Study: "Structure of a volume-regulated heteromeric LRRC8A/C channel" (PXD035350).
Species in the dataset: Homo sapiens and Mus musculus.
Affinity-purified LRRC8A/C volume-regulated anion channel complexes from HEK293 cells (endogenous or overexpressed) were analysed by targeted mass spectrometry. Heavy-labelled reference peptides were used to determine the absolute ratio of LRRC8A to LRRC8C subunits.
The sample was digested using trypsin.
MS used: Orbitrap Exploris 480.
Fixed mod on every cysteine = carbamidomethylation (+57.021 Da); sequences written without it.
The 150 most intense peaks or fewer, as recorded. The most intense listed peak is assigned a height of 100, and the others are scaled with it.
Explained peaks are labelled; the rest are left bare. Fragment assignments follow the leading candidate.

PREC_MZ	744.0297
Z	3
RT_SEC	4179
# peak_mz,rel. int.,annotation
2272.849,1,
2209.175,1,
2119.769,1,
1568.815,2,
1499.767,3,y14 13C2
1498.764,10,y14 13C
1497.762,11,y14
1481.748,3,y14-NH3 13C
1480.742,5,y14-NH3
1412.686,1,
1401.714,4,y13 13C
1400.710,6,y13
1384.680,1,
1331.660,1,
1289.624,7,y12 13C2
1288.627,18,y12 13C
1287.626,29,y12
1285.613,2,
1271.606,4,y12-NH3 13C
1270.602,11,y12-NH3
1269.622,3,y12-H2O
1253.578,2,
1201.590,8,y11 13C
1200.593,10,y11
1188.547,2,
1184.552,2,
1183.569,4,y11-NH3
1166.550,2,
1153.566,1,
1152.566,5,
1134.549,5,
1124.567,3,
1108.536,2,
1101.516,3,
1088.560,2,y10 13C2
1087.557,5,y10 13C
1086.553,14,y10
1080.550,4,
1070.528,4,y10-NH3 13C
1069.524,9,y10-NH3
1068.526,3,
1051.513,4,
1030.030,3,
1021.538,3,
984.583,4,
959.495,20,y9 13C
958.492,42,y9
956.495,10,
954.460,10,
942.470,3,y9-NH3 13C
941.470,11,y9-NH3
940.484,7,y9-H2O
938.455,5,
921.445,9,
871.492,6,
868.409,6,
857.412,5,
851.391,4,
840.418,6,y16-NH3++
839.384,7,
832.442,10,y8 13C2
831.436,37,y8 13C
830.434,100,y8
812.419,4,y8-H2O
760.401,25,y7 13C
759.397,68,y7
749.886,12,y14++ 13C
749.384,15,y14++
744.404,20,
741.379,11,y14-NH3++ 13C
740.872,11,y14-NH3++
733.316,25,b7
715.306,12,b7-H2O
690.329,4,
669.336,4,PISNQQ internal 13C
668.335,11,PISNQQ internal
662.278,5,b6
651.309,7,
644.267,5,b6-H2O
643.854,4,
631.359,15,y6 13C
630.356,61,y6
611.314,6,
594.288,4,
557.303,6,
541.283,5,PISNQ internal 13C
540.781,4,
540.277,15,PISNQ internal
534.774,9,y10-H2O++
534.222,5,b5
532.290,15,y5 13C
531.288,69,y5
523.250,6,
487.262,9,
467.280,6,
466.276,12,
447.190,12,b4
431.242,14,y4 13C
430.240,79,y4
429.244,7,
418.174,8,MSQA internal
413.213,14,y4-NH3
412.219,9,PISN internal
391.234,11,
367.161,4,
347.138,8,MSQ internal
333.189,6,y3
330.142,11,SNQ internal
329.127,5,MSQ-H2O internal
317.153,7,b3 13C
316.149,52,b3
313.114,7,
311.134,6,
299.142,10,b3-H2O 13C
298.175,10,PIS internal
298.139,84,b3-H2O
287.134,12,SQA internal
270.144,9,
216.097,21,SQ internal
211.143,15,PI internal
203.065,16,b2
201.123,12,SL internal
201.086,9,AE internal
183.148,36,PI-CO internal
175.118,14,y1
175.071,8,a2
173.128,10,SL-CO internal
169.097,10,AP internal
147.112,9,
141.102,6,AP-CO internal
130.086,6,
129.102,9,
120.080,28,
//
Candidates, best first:
* DSLMSQAPISNQQAEVTPTGR (prob. 99%)
PTMs: none | Formula: C91H152N28O35S | Error: -1.0 ppm | Matched intensity: 81% | Bond coverage: 18 of 20 | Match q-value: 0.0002 | Protein match: Myomegalin (PDE4DIP, Q5VU43) | Precursor neutral mass: 2229.067 Da | Stretches of unproven order: D1-S2, T19-G20